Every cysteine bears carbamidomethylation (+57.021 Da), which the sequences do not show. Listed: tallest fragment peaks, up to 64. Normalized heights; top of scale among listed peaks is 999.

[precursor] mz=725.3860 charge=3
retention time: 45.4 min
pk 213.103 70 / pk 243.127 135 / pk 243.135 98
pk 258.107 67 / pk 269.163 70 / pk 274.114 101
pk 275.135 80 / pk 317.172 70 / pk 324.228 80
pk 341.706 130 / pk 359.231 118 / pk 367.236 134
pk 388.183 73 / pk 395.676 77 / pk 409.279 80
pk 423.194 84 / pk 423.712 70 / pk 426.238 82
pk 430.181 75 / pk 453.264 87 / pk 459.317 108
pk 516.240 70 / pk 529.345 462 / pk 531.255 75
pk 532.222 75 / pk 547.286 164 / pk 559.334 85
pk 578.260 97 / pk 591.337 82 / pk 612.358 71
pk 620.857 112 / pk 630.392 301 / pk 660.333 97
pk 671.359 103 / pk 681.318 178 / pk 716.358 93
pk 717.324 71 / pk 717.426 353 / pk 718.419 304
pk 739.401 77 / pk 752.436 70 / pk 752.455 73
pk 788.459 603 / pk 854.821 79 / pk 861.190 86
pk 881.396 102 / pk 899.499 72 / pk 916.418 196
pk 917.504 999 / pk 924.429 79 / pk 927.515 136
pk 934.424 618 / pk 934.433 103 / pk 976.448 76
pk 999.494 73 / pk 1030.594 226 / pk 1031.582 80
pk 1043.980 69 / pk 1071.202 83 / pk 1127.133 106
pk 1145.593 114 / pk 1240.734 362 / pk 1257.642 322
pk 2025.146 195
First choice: FAGESGGLSGAPLLEASTAVLAR
Reliability: high
Other contenders: none
Mass error: -0.8 ppm
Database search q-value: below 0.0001
Protein match: Dihydroorotate dehydrogenase (quinone) (CCNA_00562, A0A0H3C744)
Residues: 256-278
Protein's organism: Caulobacter vibrioides
Measured neutral mass: 2173.136 Da
What each peak is: 243.14 -> int LE, 258.11 -> int AGE, 324.23 -> int PLL, 529.35 -> y5, 612.36 -> y12-NH3 2+, 620.86 -> y12 2+, 630.39 -> y6, 717.43 -> y7, 788.46 -> y8, 899.50 -> y9-H2O, 916.42 -> b11-H2O, 917.50 -> y9, 934.42 -> b11, 1030.59 -> y10, 1240.73 -> y12, 1257.64 -> b14

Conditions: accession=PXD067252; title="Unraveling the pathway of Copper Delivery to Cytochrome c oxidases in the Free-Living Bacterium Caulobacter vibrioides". organism=Caulobacter vibrioides NA1000. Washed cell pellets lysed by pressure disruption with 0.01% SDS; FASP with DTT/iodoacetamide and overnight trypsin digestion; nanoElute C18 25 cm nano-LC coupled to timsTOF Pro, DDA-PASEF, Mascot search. Conditions of this sample: strain: NA1000; material: whole cells. Proteins were digested with trypsin. MS instrument: timsTOF Pro.